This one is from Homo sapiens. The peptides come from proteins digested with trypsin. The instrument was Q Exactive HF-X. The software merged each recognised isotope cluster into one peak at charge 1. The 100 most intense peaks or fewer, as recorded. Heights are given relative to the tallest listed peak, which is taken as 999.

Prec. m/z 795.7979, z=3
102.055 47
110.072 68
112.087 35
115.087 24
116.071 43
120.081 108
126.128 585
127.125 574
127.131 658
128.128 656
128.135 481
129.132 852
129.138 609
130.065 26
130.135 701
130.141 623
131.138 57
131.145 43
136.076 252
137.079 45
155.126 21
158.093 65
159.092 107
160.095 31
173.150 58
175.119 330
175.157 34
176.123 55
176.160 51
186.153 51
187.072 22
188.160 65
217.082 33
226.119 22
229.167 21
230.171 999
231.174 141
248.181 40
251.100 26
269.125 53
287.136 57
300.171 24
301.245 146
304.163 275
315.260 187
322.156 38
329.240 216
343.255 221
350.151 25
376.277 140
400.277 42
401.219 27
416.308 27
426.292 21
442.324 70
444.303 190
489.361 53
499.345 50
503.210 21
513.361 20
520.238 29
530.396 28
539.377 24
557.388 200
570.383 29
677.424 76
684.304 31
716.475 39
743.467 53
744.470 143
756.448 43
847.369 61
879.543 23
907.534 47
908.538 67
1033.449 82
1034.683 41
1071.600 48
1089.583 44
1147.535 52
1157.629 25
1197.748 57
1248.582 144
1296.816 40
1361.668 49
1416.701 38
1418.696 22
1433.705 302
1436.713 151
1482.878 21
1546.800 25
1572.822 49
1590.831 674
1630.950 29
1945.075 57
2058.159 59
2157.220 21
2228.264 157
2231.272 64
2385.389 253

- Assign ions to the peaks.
  376.277 [y1 +K(tmt)]; 489.361 [y2 +L]; 677.424 [y4 +GM]; 1034.683 [y5 +K(tmt)]; 1197.748 [y6 +Y]; 1296.816 [y7 +V]; 1482.878 [y9 +GE]; 329.240 [b1 +(tmt)-V]; 442.324 [b2 +I]; 499.345 [b3 +G]; 570.383 [b4 +A]; 756.448 [b6 +GE]; 1089.583 [b9 +FGE]; 301.245 [a1]; 2385.389 [p]; 102.055 [Imm-E]; 120.081 [Imm-F]; 136.076 [Imm-Y]; 230.171 [intact tag]; 126.128 [reporter]; 127.125 [reporter]; 127.131 [reporter]; 128.128 [reporter]; 128.135 [reporter]; 129.132 [reporter]; 129.138 [reporter]; 130.135 [reporter]; 130.141 [reporter]; 131.138 [reporter]; 131.145 [reporter]; 137.079 [Imm-Y isotope]; 231.174 [intact tag isotope]

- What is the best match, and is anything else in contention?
  (tmt)-VIGAGEFGEVYK(tmt)GMLK(tmt)
Confidence in the match: 99%